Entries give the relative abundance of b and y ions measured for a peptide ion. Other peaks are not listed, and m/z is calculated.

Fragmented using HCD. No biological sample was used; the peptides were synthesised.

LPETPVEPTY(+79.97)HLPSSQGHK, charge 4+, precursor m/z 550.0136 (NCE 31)
	(147.113;8) [y1]
	(211.144;5) [b2]
	(284.172;2) [y2]
	(340.187;1) [b3]
	(341.193;2) [y3]
	(370.688;16) [y7 2+]
	(427.230;2) [y8 2+]
	(441.234;22) [b4]
	(477.885;36) [y12 3+]
	(538.287;14) [b5]
	(556.284;5) [y5]
	(586.273;2) [y15 3+]
	(617.274;7) [y10 2+]
	(637.356;39) [b6]
	(667.798;8) [y11 2+]
	(672.797;7) [b11 2+]
	(695.321;2) [y18 3+]
	(716.324;100) [y12 2+]
	(740.369;48) [y7]
	(766.398;7) [b7]
	(780.846;2) [y13 2+]
	(830.380;2) [y14 2+]
	(853.453;8) [y8]
	(878.906;2) [y15 2+]
	(990.512;2) [y9]

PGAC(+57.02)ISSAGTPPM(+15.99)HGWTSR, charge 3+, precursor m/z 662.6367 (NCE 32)
	(155.081;19) [b2]
	(175.119;9) [y1]
	(226.119;19) [b3]
	(262.151;3) [y2]
	(363.199;4) [y3]
	(372.183;8) [y6 2+]
	(386.149;25) [b4]
	(445.701;3) [y7 2+]
	(494.227;14) [y8 2+]
	(499.233;16) [b5]
	(542.753;100) [y9 2+]
	(549.278;9) [y4]
	(586.265;7) [b6]
	(593.277;5) [y10 2+]
	(606.299;21) [y5]
	(621.788;4) [y11 2+]
	(657.306;12) [y12 2+]
	(673.297;4) [b7]
	(700.822;4) [y13 2+]
	(743.358;17) [y6]
	(744.334;21) [b8]
	(800.880;4) [y15 2+]
	(801.356;9) [b9]
	(880.896;4) [y16 2+]
	(890.394;5) [y7]
	(902.404;8) [b10]
	(944.925;2) [y18 2+]
	(987.447;18) [y8]
	(1084.499;30) [y9]
	(1242.568;3) [y11]

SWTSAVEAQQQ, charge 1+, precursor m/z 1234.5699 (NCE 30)
	(147.076;65) [y1]
	(274.119;60) [b2]
	(275.135;100) [y2]
	(375.166;42) [b3]
	(403.194;35) [y3]
	(462.198;13) [b4]
	(474.231;33) [y4]
	(533.235;75) [b5]
	(603.273;23) [y5]
	(632.304;55) [b6]
	(702.342;13) [y6]
	(761.346;37) [b7]
	(773.379;3) [y7]
	(832.384;30) [b8]
	(960.442;12) [b9]
	(961.458;3) [y9]
	(1088.501;8) [b10]